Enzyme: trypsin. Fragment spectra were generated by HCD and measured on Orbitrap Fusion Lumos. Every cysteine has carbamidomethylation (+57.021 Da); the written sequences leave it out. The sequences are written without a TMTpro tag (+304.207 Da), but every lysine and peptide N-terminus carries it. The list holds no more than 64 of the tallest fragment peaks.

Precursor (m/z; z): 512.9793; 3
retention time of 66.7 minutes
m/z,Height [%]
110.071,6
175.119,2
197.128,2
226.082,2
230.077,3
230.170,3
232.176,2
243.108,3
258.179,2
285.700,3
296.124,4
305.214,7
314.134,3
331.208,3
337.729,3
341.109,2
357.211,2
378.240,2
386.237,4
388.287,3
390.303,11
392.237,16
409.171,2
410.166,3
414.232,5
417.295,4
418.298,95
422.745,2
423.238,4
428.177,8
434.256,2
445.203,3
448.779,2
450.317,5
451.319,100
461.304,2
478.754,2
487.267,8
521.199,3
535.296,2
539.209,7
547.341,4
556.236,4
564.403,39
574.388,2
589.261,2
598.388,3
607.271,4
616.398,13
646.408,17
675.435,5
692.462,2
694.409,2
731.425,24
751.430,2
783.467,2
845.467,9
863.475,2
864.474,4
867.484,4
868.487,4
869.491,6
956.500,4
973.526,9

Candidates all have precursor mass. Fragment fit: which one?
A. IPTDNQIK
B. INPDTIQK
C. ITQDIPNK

IPTDNQIK, listed as A.

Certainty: confident
Assignments: 451.319 -> y(1), 564.403 -> y(2), 692.462 -> y(3), 418.298 -> b(1), 616.398 -> b(3), 731.425 -> b(4), 845.467 -> b(5), 973.526 -> b(6), 675.435 -> y(3)-NH3, 598.388 -> b(3)-H2O, 956.500 -> b(6)-NH3, 390.303 -> a(1), 230.077 -> internal DN, 243.108 -> internal NQ, 296.124 -> internal PTD-H2O, 314.134 -> internal PTD, 428.177 -> internal PTDN, 556.236 -> internal PTDNQ, 305.214 -> cleaved tag